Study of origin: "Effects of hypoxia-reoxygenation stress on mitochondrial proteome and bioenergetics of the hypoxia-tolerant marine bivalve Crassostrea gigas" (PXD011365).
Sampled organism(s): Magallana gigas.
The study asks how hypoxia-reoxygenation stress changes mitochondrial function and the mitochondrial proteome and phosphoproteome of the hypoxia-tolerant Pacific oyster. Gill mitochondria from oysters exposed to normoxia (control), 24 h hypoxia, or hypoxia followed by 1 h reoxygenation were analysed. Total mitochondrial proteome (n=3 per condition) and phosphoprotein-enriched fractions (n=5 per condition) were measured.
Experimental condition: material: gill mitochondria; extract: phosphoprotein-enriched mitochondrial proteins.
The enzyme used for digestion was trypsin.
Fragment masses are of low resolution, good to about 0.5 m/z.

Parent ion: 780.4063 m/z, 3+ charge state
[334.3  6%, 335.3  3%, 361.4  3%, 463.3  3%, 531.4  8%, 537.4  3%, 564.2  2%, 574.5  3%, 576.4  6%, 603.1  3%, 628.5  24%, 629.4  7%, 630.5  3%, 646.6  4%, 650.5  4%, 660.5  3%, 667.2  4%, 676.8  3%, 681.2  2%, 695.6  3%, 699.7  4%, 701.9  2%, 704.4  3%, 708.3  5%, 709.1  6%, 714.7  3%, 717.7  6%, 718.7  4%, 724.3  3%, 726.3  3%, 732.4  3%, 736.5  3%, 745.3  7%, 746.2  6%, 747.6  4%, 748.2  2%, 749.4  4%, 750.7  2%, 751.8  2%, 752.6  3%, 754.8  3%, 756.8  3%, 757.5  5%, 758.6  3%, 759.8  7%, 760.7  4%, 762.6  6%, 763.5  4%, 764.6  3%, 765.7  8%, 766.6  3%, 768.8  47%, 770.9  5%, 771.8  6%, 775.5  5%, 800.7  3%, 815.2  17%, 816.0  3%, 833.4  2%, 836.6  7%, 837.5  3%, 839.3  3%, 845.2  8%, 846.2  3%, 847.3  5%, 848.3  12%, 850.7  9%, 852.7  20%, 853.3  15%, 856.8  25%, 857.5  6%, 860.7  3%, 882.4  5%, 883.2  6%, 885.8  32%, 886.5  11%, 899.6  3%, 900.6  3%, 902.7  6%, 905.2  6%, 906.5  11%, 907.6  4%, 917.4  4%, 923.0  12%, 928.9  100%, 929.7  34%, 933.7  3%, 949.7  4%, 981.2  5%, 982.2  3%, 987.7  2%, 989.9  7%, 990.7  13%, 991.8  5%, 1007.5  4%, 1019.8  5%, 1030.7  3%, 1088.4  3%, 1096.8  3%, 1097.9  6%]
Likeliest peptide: KDLYANIVLSGGTTMFPGIADR (0.90)
Modifications: none; Chemical formula: C104H167N27O32S; Mass error: -0.9 ppm; Intensity explained: 12%; Bonds covered: 6 of 21; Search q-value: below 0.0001; Neutral mass: 2338.197 Da; Stretches of unproven order: K1-L9, S10-T13, G18-R22
Ion assignments: 856.8 [b16++], 628.5 [y6], 906.5 [y8], 531.4 [y5], 629.4 [y6 isotope], 775.5 [y7], 907.6 [y8 isotope], 1007.5 [y9], 1030.7 [b9]